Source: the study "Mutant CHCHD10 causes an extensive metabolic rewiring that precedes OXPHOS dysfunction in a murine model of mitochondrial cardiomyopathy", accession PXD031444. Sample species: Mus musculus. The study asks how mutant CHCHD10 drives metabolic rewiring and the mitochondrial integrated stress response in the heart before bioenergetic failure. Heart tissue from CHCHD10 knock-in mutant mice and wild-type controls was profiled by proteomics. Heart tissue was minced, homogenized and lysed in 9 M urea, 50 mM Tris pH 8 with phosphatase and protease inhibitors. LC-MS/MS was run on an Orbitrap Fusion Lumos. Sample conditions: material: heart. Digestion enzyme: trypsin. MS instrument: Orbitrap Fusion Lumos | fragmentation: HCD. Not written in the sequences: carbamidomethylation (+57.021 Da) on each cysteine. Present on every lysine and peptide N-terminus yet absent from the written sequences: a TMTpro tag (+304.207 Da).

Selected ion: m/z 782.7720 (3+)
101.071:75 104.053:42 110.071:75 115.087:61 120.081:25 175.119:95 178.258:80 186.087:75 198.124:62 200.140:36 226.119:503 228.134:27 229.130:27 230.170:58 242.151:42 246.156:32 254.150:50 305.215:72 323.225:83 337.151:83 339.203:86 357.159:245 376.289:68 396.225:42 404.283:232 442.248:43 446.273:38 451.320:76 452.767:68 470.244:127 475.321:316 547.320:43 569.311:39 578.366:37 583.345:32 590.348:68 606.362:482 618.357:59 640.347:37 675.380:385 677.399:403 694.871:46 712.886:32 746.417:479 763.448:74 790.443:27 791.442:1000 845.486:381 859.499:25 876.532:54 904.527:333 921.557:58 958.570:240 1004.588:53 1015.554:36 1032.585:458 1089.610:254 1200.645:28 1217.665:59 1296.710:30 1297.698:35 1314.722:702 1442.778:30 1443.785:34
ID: VAMANIQPQMLVAGATSIAR
Reliability: 99%
Modifications: only the fixed ones
Chemical formula: C95[13C]7H177N27[15N]2O29S2
Calculated monoisotopic mass: 2345.2884 Da
Backbone bonds with an ion: 18 of 19
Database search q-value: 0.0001
Protein: Vinculin (Vcl, Q64727)
Protein's organism: Mus musculus
Neutral mass: 2345.294 Da
Order not shown by the fragments: S17-I18
Peak assignments: 175.119 y1, 246.156 y2, 446.273 y4, 547.320 y5, 618.357 y6, 675.380 y7, 746.417 y8, 845.486 y9, 958.570 y10, 1089.610 y11, 1217.665 y12, 1314.722 y13, 1442.778 y14, 404.283 b1, 475.321 b2, 606.362 b3, 677.399 b4, 791.442 b5, 904.527 b6, 1032.585 b7, 229.130 y2-NH3, 1200.645 y12-NH3, 1296.710 y13-H2O, 1297.698 y13-NH3, 712.886 y14-H2O²⁺, 1015.554 b7-NH3, 376.289 a1, 578.366 a3, 763.448 a5, 876.532 a6, 1004.588 a7, 186.087 int. AN, 198.124 int. QP-CO, 200.140 int. NI-CO, 226.119 int. QP, 228.134 int. NI, 242.151 int. IQ, 339.203 int. IQP, 357.159 int. PQM, 470.244 int. PQML, 569.311 int. PQMLV, 640.347 int. PQMLVA, 101.071 immonium Q, 104.053 immonium M, 305.215 cleaved tag, 1443.785 y14 13C